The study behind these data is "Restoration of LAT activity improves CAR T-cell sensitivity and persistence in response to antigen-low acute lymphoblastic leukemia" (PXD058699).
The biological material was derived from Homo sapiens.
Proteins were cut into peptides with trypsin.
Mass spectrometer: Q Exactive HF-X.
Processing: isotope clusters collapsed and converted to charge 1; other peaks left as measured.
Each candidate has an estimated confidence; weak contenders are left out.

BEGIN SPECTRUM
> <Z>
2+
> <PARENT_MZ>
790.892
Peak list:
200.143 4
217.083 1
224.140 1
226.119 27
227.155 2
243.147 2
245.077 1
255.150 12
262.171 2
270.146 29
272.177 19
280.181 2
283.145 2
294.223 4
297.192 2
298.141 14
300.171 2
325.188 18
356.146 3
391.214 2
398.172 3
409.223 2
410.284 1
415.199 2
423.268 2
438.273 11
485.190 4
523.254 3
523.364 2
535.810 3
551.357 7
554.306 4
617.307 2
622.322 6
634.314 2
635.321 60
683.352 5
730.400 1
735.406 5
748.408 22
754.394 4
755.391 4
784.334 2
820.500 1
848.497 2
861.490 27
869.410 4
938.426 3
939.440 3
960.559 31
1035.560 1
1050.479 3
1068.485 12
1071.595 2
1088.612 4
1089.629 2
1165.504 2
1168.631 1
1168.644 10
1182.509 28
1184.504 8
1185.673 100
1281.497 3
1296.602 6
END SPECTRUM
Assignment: DS[+79.9663]IPQVLLPEEEK[+4.0251], probability 99%
PTMs: phosphorylation on S2 and a SILAC label on K13; Elemental formula: C66H106[2H]4N15O27P; Monoisotopic mass: 1579.7684 Da; Intensity explained: 66%; Bond coverage: 8 of 12; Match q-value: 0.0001; Source protein: Rho guanine nucleotide exchange factor 6 (ARHGEF6, Q15052); Taxon: Homo sapiens; Neutral mass: 1579.769 Da
Fragment matches: 1185.673 -> y10, 635.321 -> y5, 960.559 -> y8, 226.119 -> PQ internal, 861.490 -> y7, 748.408 -> y6, 325.188 -> PQV internal, 298.141 -> b3-H3PO4, 438.273 -> IPQV internal, 1168.644 -> y10-NH3, 551.357 -> PQVLL internal, 622.322 -> b6-H3PO4, 735.406 -> b7-H3PO4, 485.190 -> PEEE internal, 1088.612 -> y9, 523.254 -> b5-H3PO4, 356.146 -> PEE internal, 535.810 -> y9-H2O 2+, 280.181 -> y2, 391.214 -> y3-H2O, 409.223 -> y3, 1071.595 -> y9-NH3, 262.171 -> y2-H2O, 617.307 -> y5-H2O, 848.497 -> b8-H3PO4, 730.400 -> y6-H2O